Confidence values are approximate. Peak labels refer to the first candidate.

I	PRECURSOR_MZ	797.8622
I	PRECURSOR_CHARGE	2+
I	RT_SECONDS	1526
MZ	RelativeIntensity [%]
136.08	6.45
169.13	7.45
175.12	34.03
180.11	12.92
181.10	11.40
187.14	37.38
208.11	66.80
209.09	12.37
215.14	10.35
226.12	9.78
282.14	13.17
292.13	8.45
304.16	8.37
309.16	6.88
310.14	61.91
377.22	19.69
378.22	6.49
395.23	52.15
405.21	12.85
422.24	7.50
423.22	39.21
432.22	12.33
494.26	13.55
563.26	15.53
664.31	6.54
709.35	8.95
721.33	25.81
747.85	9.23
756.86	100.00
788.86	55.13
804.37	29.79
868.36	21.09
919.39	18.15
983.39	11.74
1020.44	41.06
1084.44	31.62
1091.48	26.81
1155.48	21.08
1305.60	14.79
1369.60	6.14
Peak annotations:
175.12: y1
187.14: int(TL-CO)
208.11: b2-H2O
209.09: b2-NH3
215.14: int(TL)
226.12: b2
304.16: y2
309.16: b3-H2O
310.14: b3-NH3
422.24: b4-H2O
423.22: b4-NH3
432.22: y3
494.26: b5-NH3
563.26: y4
664.31: y5
709.35: b7-H2O
721.33: y6
788.86: precursor-H2O^2
804.37: y7-CH4SO
868.36: y7
919.39: y8-CH4SO
983.39: y8
1020.44: y9-CH4SO
1084.44: y9
1091.48: y10-CH4SO
1155.48: y10
1369.60: y12
Candidate: QPTLATDM(ox)GTMQER
Confidence: 0.99
Close rivals: -
Molecular formula: C63H107N19O25S2
Calculated monoisotopic mass: 1593.7127 Da
Backbone bonds with an ion: 11 of 13
Protein match: ATP synthase F(1) complex catalytic subunit beta, mitochondrial (Atp5f1b, P56480)
Residues: 332-345
Species: Mus musculus
Measured neutral mass: 1593.710 Da
Residues the ladder does not order: Q1-P2, T3-L4

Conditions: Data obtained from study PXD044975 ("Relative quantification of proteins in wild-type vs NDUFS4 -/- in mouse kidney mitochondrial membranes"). organism=Mus musculus. Sample details: material: kidney mitochondrial membranes; genotype: Ndufs4 knockout (-/-); health: Leigh syndrome model; time: age 4-5 weeks. The digest was prepared with trypsin. Peptides were fragmented with HCD and the spectra were recorded on Q Exactive HF.